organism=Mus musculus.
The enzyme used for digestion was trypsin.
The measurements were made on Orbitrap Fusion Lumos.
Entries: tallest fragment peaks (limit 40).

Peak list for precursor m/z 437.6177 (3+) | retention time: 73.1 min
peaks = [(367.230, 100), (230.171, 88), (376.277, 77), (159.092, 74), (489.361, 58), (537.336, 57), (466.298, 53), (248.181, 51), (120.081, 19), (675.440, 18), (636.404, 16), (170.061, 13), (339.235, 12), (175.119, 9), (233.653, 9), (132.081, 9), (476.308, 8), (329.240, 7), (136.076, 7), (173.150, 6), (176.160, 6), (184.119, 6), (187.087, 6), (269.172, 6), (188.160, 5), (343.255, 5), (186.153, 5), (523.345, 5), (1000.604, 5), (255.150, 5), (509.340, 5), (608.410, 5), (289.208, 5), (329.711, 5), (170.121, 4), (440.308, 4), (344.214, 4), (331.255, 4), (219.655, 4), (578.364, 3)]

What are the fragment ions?
imm. W = 159.092 | b_1^2+ = 184.119 | cleaved tag = 230.171 | b_2^2+ = 233.653 | b_3^2+ = 269.172 | y_3-NH3^2+ = 329.711 | a_1 = 339.235 | b_1 = 367.230 | y_1 = 376.277 | b_2 = 466.298 | y_2 = 489.361 | a_3 = 509.340 | b_3 = 537.336 | a_4 = 608.410 | b_4 = 636.404 | y_3 = 675.440

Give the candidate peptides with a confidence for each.
[+229.1629]-HVAVWLK[+229.1629] (confidence 0.98)

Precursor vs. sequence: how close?
By calculation the m/z is 437.6165, which means an error of +2.8 ppm.

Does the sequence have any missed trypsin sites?
Zero.

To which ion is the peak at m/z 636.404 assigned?
That's b_4 at m/z 636.404, in other words the first 4 residues (HVAV), charge 1+.

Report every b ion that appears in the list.
b1, b2, b3 and b4.